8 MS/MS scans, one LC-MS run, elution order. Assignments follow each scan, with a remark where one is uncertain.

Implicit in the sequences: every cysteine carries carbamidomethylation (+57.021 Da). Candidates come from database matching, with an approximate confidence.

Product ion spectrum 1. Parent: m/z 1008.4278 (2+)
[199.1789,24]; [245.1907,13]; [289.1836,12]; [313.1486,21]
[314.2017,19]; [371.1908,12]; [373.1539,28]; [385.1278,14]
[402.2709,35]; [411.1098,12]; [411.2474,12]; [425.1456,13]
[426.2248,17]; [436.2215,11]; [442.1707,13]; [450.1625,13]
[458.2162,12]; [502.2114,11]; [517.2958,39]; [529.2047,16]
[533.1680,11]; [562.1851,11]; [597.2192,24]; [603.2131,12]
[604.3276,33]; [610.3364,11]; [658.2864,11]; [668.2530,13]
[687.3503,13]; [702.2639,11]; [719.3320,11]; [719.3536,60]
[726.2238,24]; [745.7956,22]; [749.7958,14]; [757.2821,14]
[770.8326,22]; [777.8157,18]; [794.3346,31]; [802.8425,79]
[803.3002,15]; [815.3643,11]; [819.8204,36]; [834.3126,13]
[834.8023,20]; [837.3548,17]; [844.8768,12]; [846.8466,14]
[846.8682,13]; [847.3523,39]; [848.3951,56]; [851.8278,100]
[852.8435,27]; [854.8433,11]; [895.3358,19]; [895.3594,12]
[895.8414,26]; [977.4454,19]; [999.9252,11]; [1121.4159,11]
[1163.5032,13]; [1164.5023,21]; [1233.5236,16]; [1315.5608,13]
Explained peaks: y3 +AAK 289.18; y4 +L 402.27; y5 +D 517.30; y6 +S 604.33; y7 +D 719.35; y8 +E 848.40; y9 +E 977.45; y11 +GE 1163.50; y14++ +QM[Oxidation]S[Phospho] 803.30; y15++ +P 851.83; y16++ +S 895.34; b3 +LLS 314.20; y15-H3PO4++ 802.84; a2 199.18; int. SPQ 313.15; int. DLAA 371.19; int. PQM[Oxidation] 373.15; y16++ iso1 895.84
Likeliest peptide: LLSPQM[Oxidation]S[Phospho]GEEEDSDLAAK
How sure: very high
Alternatives: nothing close
Modifications: oxidation on M6 and phosphorylation on S7; Protein: Huntingtin (HTT, P42858); Location: 1868-1885; Measured neutral mass: 2014.841 Da

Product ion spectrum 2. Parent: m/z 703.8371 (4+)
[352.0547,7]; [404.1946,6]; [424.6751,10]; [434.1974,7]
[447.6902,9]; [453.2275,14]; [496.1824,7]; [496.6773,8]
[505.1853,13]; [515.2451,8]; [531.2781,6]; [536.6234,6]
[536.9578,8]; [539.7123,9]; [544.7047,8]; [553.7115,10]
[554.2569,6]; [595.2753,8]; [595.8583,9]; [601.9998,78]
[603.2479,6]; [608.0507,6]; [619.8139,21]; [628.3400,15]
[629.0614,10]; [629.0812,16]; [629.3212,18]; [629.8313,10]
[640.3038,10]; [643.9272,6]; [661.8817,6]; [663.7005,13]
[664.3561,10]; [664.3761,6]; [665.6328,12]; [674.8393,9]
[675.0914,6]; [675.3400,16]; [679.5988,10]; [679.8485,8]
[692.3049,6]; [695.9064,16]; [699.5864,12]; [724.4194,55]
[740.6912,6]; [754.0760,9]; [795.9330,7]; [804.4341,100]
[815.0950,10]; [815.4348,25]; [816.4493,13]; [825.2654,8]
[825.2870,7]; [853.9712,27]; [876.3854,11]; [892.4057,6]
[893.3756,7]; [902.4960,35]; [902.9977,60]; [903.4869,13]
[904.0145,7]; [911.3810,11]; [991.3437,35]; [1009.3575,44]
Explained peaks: y6 628.34; y11++ 595.86; y13++ +SL 695.91; y14++ +G 724.42; y15++ +C 804.43; y15+++ 536.62; y16++ +V 853.97; y17++ +P 902.50; y17+++ 602.00; y23+++ 815.10; b7 825.29; b9 +PS 1009.36; b9++ 505.19; b10++ +P 553.71; b11++ +V 603.25; y15-NH3++ 795.93; b3-H2O 352.05; b9-H3PO4 911.38; b9-H2O 991.34; b9-H2O++ 496.18; b9-NH3++ 496.68; b10-H2O++ 544.70; b11-H3PO4++ 554.26; prec-NH3++++ 699.59; int. PSRDPS 640.30; y15+++ iso1 536.96; y23+++ iso1 815.43; y17++ iso1 903.00
Likeliest peptide: DSS[Phospho]PSRDPSPVCGSLRPPIVIHSSGK
How sure: low
Alternatives: DS[Phospho]SPSRDPSPVCGSLRPPIVIHSSGK [very low]; DSSPS[Phospho]RDPSPVCGSLRPPIVIHSSGK [very low]
The doubt is over which residue is modified.
Protein: Microtubule-associated serine/threonine-protein kinase 3 (MAST3, O60307); Location: 933-958; Measured neutral mass: 2811.319 Da

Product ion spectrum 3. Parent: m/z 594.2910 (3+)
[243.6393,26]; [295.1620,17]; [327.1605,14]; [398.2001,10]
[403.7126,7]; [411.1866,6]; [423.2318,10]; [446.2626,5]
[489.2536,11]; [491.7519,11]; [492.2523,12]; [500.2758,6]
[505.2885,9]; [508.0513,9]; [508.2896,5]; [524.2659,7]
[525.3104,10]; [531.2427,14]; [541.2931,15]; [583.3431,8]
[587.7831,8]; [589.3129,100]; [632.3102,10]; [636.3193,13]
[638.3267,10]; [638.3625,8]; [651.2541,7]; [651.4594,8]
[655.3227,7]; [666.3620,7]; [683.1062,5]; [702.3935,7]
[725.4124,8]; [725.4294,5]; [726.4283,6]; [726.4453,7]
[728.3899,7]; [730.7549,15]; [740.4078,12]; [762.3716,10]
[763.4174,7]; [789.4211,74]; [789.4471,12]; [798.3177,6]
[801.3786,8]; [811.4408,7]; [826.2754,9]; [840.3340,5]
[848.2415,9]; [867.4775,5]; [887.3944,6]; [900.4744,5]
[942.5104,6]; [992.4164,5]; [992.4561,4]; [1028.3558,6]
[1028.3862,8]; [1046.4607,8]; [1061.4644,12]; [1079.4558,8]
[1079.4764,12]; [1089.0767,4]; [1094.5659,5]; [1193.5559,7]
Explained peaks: y4 492.25; y5 +P 589.31; y5++ 295.16; y6 +L 702.39; y7 +S 789.42; y13++ 728.39; b9 992.46; b10 +S 1079.48; y5-CH4SO 525.31; y7-CH4SO 725.43; b4-H3PO4 327.16; b8-H3PO4++ 398.20; b10-H2O 1061.46; b10-H2O++ 531.24; b11-H3PO4 1094.57; b11-H2O++ 587.78
Likeliest peptide: SAS[Phospho]VNKEPVSLPGIM[Oxidation]R
How sure: low
Alternatives: S[Phospho]ASVNKEPVSLPGIM[Oxidation]R [low]
The doubt is over which residue is modified.
Protein: LIM domain only protein 7 (LMO7, Q8WWI1); Location: 1491-1506; Measured neutral mass: 1779.851 Da

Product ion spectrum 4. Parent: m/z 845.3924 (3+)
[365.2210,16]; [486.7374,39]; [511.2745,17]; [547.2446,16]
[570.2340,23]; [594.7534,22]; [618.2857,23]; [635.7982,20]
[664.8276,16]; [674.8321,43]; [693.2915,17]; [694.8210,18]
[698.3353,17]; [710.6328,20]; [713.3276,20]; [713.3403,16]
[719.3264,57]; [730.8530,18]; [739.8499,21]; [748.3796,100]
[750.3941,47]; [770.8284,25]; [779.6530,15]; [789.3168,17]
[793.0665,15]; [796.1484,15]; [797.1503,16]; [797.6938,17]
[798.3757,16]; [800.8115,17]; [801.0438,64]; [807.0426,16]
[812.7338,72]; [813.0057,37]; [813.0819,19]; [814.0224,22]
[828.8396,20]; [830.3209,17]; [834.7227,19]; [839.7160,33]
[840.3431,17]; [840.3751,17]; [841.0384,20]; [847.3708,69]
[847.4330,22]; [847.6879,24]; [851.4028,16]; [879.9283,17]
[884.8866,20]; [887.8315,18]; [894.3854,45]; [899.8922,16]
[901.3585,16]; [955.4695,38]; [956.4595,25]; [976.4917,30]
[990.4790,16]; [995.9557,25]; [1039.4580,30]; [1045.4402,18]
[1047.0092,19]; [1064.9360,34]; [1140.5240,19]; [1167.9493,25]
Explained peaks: y7 748.38; y9 +DL 976.49; y13++ 674.83; y17++ 955.47; b8 901.36; y19-NH3++ 1047.01; b9-H2O 1039.46; b14-H3PO4++ 730.85; b14-H2O++ 770.83; b15-NH3++ 828.84; b16-H2O++ 884.89; prec-H3PO4+++ 812.73; prec-NH3+++ 839.72
Likeliest peptide: GSLS[Phospho]LSFEREPSTSDLGTTDVQK
How sure: very low
Alternatives: GSLSLS[Phospho]FEREPSTSDLGTTDVQK [very low]; GS[Phospho]LSLSFEREPSTSDLGTTDVQK [very low]
The doubt is over which residue is modified.
Measured neutral mass: 2533.155 Da

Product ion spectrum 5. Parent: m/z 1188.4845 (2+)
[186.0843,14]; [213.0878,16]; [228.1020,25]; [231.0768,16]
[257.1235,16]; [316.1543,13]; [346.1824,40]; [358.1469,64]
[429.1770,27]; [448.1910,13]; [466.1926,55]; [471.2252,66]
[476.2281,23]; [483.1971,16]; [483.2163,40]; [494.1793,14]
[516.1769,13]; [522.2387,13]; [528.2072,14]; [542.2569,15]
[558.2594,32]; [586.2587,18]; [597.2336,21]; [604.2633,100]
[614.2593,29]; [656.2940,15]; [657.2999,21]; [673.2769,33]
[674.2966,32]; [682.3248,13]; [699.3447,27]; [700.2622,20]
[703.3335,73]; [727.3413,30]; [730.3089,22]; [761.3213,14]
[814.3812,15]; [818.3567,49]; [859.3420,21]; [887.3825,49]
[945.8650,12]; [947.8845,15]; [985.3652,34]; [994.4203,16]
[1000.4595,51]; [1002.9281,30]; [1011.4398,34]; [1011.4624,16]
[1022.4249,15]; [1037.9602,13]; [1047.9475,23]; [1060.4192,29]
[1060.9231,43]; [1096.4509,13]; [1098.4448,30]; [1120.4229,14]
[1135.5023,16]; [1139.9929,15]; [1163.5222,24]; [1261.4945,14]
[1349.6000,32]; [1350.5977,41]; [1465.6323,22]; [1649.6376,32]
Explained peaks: y3 +GNR 346.18; y5 +EE 604.26; y6 +V 703.33; y7 +D 818.36; y8 +S[Phospho] 985.37; y9 +I 1098.44; y10 +Y 1261.49; y14 1649.64; y18++ 1060.42; b2 +AN 186.08; b3 +A 257.12; b5 +PE 483.22; b6 +M 614.26; b7 +L 727.34; b8 +S 814.38; y5-H2O 586.26; y8-H3PO4 887.38; y9-H3PO4 1000.46; y10-H3PO4 1163.52; y12-H3PO4 1349.60; y18-H3PO4++ 1011.44; b5-NH3 466.19; b6-NH3 597.23; a7 699.34; int. APEM 429.18; int. PEML 471.23; int. PEMLS 558.26; y18++ iso1 1060.92; y12-H3PO4 iso1 1350.60
Likeliest peptide: ANAPEMLSDGEYIS[Phospho]DVEEGNR
How sure: very high
Alternatives: nothing close
Modifications: phosphorylation on S14; Protein: Isoform 2 of Ankyrin-3 (ANK3, Q12955-4); Location: 837-857; Measured neutral mass: 2374.954 Da

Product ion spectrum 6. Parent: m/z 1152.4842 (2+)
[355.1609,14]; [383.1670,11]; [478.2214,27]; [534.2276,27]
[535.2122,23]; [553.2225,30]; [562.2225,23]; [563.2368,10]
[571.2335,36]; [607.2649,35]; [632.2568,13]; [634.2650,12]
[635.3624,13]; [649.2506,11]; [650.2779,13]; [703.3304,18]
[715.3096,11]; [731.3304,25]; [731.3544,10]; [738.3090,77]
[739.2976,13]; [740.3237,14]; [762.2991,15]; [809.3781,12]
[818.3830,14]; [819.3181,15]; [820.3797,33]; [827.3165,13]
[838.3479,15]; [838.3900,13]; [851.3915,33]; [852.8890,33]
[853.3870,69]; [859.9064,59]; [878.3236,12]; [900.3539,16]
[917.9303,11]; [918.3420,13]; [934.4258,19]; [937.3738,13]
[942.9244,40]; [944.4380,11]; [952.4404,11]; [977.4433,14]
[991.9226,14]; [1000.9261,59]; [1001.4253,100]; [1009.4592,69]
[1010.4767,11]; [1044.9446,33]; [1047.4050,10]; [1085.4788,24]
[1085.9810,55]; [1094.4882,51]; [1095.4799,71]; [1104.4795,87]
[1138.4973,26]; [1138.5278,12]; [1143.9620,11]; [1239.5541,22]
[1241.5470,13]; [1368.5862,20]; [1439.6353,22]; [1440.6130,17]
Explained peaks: y4 478.22; y5 +E 607.26; y6 +M 738.31; y7 +I 851.39; y8 +T 952.44; y9 +G 1009.46; y10 +E 1138.50; y11 +T 1239.55; y12 +E 1368.59; y13 +A 1439.64; y15++ +PV 818.38; y18++ +PTS[Phospho] 1000.93; y8-H2O 934.43; y15-H2O++ 809.38; y16-H3PO4++ 852.89; y18-H2O++ 991.92; b6-H3PO4 571.23; b9-H3PO4 838.39; b10-H2O 1047.41; prec-NH3++ 1143.96; int. PTS[Phospho]PV 562.22; y18++ iso1 1001.43
Likeliest peptide: ESSPTS[Phospho]PVAETEGTIMEESSR
How sure: high
Alternatives: nothing close
Modifications: phosphorylation on S6; Protein: E3 ubiquitin-protein ligase UBR2 (UBR2, Q8IWV8); Location: 1004-1024; Measured neutral mass: 2302.954 Da

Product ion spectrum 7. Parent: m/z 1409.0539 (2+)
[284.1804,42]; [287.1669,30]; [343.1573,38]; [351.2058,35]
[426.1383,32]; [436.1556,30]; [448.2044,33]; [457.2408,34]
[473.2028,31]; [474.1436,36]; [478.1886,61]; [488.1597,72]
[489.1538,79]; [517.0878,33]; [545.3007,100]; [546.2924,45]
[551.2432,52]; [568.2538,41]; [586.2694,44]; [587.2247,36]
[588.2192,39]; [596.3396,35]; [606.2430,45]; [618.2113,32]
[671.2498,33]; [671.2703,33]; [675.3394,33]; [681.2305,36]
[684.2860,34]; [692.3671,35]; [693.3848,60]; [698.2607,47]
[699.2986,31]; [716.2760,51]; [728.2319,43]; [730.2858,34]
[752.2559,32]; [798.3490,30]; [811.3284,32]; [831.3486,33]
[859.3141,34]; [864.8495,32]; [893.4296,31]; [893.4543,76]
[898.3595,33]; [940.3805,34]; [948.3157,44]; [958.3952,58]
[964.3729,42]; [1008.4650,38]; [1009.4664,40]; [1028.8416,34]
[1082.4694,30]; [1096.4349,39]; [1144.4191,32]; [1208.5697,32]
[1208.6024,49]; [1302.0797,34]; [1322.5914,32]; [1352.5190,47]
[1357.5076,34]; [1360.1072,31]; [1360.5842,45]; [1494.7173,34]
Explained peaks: y5 545.30; y6 +F 692.37; y8 +NS 893.45; y9 +D 1008.47; y11 +SI 1208.60; b3 +VEN 343.16; b5 +ED 587.22; b6 +E 716.28; b8 +EL 958.40; y6-NH3 675.34; b6-H2O 698.26; b8-H2O 940.38; int. ENED 488.16; y9 iso1 1009.47
Likeliest peptide: VENEDEELSS[Phospho]S[Phospho]TESIDNSFSSPVR
How sure: very low
Alternatives: VENEDEELSS[Phospho]ST[Phospho]ESIDNSFSSPVR [very low]; VENEDEELS[Phospho]S[Phospho]STESIDNSFSSPVR [very low]; VENEDEELS[Phospho]SS[Phospho]TESIDNSFSSPVR [very low]
The doubt is over which residue is modified.
Measured neutral mass: 2816.093 Da

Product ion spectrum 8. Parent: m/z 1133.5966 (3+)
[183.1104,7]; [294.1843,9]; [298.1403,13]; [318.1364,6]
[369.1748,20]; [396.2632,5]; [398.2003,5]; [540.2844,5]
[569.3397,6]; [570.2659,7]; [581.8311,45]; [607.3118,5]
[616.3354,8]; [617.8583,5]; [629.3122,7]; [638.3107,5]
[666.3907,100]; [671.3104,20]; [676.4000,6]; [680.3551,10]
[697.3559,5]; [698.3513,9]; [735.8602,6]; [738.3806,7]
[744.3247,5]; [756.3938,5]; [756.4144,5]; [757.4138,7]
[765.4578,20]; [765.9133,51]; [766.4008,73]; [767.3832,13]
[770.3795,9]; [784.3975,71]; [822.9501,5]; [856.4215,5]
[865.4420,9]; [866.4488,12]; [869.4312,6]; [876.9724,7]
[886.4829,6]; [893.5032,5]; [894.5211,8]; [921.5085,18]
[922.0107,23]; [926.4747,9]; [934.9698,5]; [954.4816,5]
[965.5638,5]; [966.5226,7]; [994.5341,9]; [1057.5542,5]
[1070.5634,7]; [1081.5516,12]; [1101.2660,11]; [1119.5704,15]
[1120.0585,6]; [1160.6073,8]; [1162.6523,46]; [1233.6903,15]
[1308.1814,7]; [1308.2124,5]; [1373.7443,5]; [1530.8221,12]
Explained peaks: y5 569.34; y6 +P 666.39; y7 +V 765.46; y8 +Q 893.50; y11 +PTA 1162.65; y11++ 581.83; y12 +A 1233.69; y15 +PAE 1530.82; y15++ 765.91; y18++ +PTL 921.51; y25++ 1308.18; b5 570.27; b6 +T 671.31; b7 +I 784.40; b9 +PL 994.53; b10 +S 1081.55; b17++ 934.97; b11-H2O 1160.61; b14-H2O++ 770.38; b16-H2O++ 869.43; int. PAE 298.14; int. PAEA 369.17; int. PTAQ 398.20; y18++ iso1 922.01
Likeliest peptide: HAPTYTIPLSPVLS[Phospho]PTLPAEAPTAQVPPSLPR
How sure: moderate
Alternatives: HAPTYTIPLS[Phospho]PVLSPTLPAEAPTAQVPPSLPR [very low]
The doubt is over which residue is modified.
Protein: mRNA-decapping enzyme 1A (DCP1A, Q9NPI6); Location: 306-337; Measured neutral mass: 3397.768 Da

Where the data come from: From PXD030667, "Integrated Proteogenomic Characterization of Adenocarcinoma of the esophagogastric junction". Biological source: Homo sapiens. The digesting enzyme was trypsin. Measured on autoflex.